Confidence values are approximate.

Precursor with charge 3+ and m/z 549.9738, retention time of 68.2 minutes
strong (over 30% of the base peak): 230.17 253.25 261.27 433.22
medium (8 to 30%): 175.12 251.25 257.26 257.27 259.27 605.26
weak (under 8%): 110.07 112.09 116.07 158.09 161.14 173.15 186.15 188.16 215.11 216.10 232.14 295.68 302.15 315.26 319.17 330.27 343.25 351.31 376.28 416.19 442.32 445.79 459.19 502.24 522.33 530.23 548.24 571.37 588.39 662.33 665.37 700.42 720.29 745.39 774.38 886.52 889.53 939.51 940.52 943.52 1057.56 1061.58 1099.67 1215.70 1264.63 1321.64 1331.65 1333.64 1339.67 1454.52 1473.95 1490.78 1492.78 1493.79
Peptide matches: {"[TMT6plex]-LVEK[TMT6plex]DGN[Deamidated]NSGR": "99%"}
Formula: C63[13C]8H120N18[15N]2O24 | Monoisotopic mass: 1646.8993 Da | Matched intensity: 31% | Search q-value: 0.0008 | Order not fixed by the main ion series: none
Annotated peaks:
m/z 112.09: immonium R-17
m/z 158.09: y_1-17
m/z 175.12: y_1
m/z 215.11: y_2-17
m/z 230.17: intact tag
m/z 232.14: y_2
m/z 302.15: y_3-17
m/z 315.26: a_1
m/z 319.17: y_3
m/z 343.25: b_1
m/z 416.19: y_4-17
m/z 433.22: y_4
m/z 442.32: b_2
m/z 522.33: b_5^2
m/z 530.23: y_5-18
m/z 548.24: y_5
m/z 571.37: b_3
m/z 605.26: y_6
m/z 665.37: b_8^2
m/z 720.29: y_7
m/z 1215.70: b_7

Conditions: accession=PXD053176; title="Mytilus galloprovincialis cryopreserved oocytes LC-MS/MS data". Sample source (organism): Mytilus galloprovincialis. Recorded for this sample: material: oocytes; multiplexed conditions: seawater control, DMSO 1.5 M, ethylene glycol 1.5 M, each cryoprotectant with flash freezing or monitored slow freezing; fraction: 4. Proteins were cut into peptides with trypsin. The measurements were made on LTQ Orbitrap Elite.